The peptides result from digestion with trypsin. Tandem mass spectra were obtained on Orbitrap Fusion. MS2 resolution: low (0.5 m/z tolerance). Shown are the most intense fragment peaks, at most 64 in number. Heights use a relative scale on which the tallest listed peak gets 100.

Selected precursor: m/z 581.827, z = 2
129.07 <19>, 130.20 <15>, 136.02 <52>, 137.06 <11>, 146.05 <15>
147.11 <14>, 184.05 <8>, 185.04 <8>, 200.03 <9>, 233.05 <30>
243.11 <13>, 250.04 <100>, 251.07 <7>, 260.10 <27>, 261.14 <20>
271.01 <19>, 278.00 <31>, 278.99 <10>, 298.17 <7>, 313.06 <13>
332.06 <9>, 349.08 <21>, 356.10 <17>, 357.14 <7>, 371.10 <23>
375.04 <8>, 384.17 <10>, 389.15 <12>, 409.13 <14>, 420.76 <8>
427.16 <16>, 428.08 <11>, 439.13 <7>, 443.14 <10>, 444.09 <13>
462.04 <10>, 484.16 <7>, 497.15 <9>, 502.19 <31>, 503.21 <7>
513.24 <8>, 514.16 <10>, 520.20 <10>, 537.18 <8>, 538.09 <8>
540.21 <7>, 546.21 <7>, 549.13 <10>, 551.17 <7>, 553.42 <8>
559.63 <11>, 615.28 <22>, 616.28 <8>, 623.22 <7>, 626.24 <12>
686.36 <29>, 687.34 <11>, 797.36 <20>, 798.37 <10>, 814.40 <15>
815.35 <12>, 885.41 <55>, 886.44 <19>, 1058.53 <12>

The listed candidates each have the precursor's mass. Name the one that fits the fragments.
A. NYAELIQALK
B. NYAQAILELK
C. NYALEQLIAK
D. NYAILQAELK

NYAQAILELK, option B. Counting the matched b and y ions gives 7 for A, 11 for B, 8 for C and 9 for D.

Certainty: 99%
Matched peaks: {"a2": 250.04, "y8": 885.41, "imm(Y)": 136.02, "y4": 502.19, "b2": 278.00, "y6": 686.36, "y2": 260.10, "y3-H2O": 371.10, "y5": 615.28, "b3": 349.08, "y7-NH3": 797.36, "y8 M+1": 886.44, "y1-H2O": 129.07, "y7": 814.40, "y2-NH3": 243.11, "y3": 389.15, "y6 M+1": 687.34, "a5": 520.20, "y7-NH3 M+1": 798.37, "y8 2+": 443.14, "b3-NH3": 332.06, "y5 M+1": 616.28, "y4-H2O": 484.16, "y4 M+1": 503.21}